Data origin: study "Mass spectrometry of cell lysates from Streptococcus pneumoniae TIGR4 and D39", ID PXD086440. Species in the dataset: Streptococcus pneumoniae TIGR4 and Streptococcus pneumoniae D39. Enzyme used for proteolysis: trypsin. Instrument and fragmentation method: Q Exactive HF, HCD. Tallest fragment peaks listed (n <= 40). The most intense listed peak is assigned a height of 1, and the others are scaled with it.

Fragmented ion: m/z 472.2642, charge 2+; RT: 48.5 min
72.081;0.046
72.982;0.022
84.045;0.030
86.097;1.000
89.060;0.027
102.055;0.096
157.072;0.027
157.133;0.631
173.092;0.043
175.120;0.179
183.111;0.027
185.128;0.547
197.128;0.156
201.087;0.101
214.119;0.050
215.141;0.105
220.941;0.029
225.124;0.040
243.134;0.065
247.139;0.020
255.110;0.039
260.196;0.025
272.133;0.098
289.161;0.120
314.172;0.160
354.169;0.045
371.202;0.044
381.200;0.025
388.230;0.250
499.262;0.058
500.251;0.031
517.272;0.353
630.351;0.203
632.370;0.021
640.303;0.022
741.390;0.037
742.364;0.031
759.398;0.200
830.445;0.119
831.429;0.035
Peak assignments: {"y1 +R": 175.120, "y2 +N": 289.161, "y3 +V": 388.230, "y4 +E": 517.272, "y5 +I": 630.351, "y6 +E": 759.398, "b2 +LA": 185.128, "b3 +E": 314.172, "y2-NH3": 272.133, "y3-NH3": 371.202, "y4-H2O": 499.262, "y6-H2O": 741.390, "a2": 157.133, "internal-AE-CO": 173.092, "internal-AE": 201.087, "internal-VN": 214.119, "internal-EI-H2O": 225.124, "internal-EI": 243.134, "immonium V": 72.081, "immonium E-H2O": 84.045, "immonium L/I": 86.097, "immonium E": 102.055}
Proposed peptide: LAEIEVNR (99%)
Chemical formula: C40H70N12O14
Precursor mass error: +0.4 ppm
Share of listed intensity explained: 84%
Bonds covered: 6 of 7
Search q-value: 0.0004
From protein: Large ribosomal subunit protein bL20 (rplT, Q04KW7)
Location: 85-92
Protein's organism: Streptococcus pneumoniae